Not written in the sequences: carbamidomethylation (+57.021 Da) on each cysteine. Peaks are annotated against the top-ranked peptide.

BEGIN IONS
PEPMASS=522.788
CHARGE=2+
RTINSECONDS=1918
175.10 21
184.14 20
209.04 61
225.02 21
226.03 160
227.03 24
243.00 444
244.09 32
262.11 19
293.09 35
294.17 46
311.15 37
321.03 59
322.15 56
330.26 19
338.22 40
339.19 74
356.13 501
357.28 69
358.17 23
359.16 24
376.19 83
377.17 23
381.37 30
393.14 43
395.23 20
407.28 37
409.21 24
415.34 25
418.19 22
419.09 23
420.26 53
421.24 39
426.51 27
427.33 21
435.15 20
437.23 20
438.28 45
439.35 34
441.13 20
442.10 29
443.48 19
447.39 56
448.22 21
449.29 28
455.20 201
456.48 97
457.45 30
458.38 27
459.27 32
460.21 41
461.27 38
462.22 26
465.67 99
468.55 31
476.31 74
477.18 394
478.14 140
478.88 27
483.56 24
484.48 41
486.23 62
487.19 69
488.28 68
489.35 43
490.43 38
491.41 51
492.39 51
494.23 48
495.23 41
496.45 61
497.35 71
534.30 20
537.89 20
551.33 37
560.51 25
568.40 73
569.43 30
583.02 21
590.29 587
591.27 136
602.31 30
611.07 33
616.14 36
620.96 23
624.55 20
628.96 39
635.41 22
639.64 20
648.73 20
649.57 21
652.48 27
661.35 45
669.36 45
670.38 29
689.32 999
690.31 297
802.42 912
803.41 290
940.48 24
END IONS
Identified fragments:
y6: 689.32
y7: 802.42
y5: 590.29
b3: 356.13
b2: 243.00
y4: 477.18
y6 isotope: 690.31
y7 isotope: 803.41
b4: 455.20
b2-17: 226.03
y4 isotope: 478.14
y5 isotope: 591.27
y8^2+: 465.67
y3: 376.19
b3-17: 339.19
b3 isotope: 357.28
b6: 669.36
b3-18: 338.22
y3 isotope: 377.17
b2-18: 225.02
b4-18: 437.23
y2: 262.11
Sequences that fit:
* NQIVLTNDK	50%
* NQIVITNDK	50%
The I/L forms fit the peaks equally well.

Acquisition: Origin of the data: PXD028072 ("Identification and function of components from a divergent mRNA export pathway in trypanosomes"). Taxon: Trypanosoma cruzi Dm28c. Protein cleavage by trypsin. MS/MS acquired on LTQ Orbitrap XL ETD. Fragments were measured at unit resolution, so match them within 0.5 m/z.